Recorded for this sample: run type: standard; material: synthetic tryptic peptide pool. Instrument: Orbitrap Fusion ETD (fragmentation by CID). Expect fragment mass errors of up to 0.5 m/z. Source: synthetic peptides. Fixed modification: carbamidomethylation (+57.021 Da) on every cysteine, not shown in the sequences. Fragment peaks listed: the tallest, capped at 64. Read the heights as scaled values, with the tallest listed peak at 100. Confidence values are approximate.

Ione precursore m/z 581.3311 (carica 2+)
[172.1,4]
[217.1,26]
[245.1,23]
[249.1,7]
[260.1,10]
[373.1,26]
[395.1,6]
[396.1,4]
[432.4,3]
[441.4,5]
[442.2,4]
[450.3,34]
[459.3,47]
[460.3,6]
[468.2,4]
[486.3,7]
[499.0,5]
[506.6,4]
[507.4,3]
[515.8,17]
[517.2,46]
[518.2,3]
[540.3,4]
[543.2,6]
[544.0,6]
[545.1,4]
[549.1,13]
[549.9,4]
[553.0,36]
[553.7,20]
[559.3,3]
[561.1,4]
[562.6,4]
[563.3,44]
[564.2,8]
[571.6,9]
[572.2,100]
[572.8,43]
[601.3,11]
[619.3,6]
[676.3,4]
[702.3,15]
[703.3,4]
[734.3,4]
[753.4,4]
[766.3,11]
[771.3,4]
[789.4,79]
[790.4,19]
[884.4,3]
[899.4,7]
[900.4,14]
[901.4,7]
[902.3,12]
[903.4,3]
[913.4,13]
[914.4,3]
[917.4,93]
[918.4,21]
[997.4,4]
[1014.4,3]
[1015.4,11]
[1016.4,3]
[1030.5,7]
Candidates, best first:
1. MLQSTDLILK (confidence 99%)
Modified residues: none
Explained intensity: 65%
Neutral mass: 1160.648 Da
Peptide ends: one end was not made by the enzyme
Residues whose order the peaks leave open: none
Labelled peaks: y2 = 260.1 | y4 = 486.3 | y5 = 601.3 | y6 = 702.3 | y7 = 789.4 | y8 = 917.4 | y8^2+ = 459.3 | y9 = 1030.5 | y9^2+ = 515.8 | b2 = 245.1 | b5 = 561.1 | b6 = 676.3 | b8 = 902.3 | b9 = 1015.4 | y4-H2O = 468.2 | y8-H2O = 899.4 | y8-NH3 = 900.4 | y8-H2O^2+ = 450.3 | b5-H2O = 543.2 | b5-NH3 = 544.0 | b8-H2O = 884.4 | b9-H2O = 997.4 | a2 = 217.1 | b3 or y3 = 373.1 | parent-H2O^2+ = 572.2 | y6 13C = 703.3 | y7 13C = 790.4 | y8-NH3 13C = 901.4 | b8 13C = 903.4 | y8 13C = 918.4 | b9 13C = 1016.4